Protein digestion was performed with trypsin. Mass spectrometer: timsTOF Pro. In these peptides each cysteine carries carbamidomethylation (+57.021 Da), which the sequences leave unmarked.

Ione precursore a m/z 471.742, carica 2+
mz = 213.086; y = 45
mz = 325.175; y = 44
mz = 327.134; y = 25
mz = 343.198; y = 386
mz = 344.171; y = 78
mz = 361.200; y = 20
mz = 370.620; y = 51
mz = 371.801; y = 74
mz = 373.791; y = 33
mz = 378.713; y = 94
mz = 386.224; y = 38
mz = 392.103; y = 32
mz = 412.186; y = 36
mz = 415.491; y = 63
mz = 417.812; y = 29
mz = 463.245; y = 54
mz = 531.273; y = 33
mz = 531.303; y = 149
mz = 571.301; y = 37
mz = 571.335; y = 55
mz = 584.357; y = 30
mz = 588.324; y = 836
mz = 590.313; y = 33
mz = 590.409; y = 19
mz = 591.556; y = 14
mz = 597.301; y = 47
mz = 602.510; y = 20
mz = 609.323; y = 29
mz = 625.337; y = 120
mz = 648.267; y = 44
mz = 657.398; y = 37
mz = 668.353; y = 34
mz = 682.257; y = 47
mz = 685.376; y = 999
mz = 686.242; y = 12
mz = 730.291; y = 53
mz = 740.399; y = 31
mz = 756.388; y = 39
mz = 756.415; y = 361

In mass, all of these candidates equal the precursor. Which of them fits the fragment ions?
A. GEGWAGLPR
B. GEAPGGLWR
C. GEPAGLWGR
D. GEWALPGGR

B. Ion types: b and y; matched: 2 for A, 8 for B, 5 for C and 2 for D.

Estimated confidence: confident
Assignments:
y2	361.200
y4	531.303
y5	588.324
y6	685.376
y6++	343.198
y7	756.415
y7++	378.713
b5	412.186
y2-NH3	344.171
y5-NH3	571.301
y6-NH3	668.353